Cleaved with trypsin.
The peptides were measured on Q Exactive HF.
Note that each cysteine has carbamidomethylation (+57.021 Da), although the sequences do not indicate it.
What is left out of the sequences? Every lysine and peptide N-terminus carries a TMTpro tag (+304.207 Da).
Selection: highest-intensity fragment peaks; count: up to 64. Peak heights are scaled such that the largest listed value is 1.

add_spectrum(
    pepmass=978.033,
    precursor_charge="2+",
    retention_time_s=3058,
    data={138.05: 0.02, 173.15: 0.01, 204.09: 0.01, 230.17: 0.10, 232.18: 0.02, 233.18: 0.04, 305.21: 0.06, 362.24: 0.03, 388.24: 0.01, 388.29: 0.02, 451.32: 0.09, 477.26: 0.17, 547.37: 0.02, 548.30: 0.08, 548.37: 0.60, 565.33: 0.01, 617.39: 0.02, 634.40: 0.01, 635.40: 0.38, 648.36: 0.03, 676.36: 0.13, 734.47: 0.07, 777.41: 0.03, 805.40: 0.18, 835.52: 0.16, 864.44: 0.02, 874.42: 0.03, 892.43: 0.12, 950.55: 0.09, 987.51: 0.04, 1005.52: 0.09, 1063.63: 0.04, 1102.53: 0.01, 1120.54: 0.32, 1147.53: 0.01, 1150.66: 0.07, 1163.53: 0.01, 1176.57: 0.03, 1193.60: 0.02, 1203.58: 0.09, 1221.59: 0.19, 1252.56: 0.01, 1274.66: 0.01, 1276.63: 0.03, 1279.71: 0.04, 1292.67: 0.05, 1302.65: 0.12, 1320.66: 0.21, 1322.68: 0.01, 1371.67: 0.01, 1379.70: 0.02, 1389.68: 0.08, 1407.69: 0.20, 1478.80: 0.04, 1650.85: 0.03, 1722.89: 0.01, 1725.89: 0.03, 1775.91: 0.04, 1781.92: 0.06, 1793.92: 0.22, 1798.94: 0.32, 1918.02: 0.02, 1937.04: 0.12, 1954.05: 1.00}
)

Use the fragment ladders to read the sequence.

For precursor m/z 978.033 and charge 2+: neutral mass 1954.051 Da.

Stepping through the y ions from the C-terminus, beginning from water plus a proton (19.018):
y1 451.32: +432.30 = K(+304.21)
y2 548.37: +97.05 = P
y3 635.40: +87.03 = S
y4 734.47: +99.07 = V
y5 835.52: +101.05 = T
y6 950.55: +115.03 = D
y7 1063.63: +113.08 = L/I
y8 1150.66: +87.03 = S
y9 1279.71: +129.05 = E
y11 1478.80: +199.09 = maybe A + Q; order not shown
End of the y ladder to MH+: 476.26 = maybe D + G, after taking off the terminal +304.21; order not shown

b series, N-terminal end first, starting from the mass of a proton (1.007):
b1 362.24: +361.23 = G with the terminal +304.21
b2 477.26: +115.02 = perhaps D
b3 548.30: +71.04 = A
b4 676.36: +128.06 = Q
b5 805.40: +129.04 = E
b6 892.43: +87.03 = S
b7 1005.52: +113.09 = L/I
b8 1120.54: +115.02 = D
b9 1221.59: +101.05 = T
b10 1320.66: +99.07 = V
b11 1407.69: +87.03 = S
Step from the last b ion to MH+ less water: 529.36 = maybe K(+304.21) + P; order not shown

From these steps alone: G<115.02>AQESLDTVSPK. Leu and Ile weigh the same, so both are written L.

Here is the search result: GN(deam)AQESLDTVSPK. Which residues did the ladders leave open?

115.02 = N(deam) (calculated 115.027)
Calculated mass 1954.050 Da; observed 1954.051 Da.

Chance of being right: 0.99
What each peak is:
mz,ion
305.21,whole tag
362.24,b1+
451.32,y1+
477.26,b2+
548.30,b3+
548.37,y2+
617.39,y3-H2O+
635.40,y3+
648.36,a4+
676.36,b4+
734.47,y4+
777.41,a5+
805.40,b5+
835.52,y5+
864.44,a6+
874.42,b6-H2O+
892.43,b6+
950.55,y6+
987.51,b7-H2O+
1005.52,b7+
1063.63,y7+
1102.53,b8-H2O+
1120.54,b8+
1150.66,y8+
1193.60,a9+
1203.58,b9-H2O+
1221.59,b9+
1279.71,y9+
1292.67,a10+
1302.65,b10-H2O+
1320.66,b10+
1379.70,a11+
1389.68,b11-H2O+
1407.69,b11+
1478.80,y11+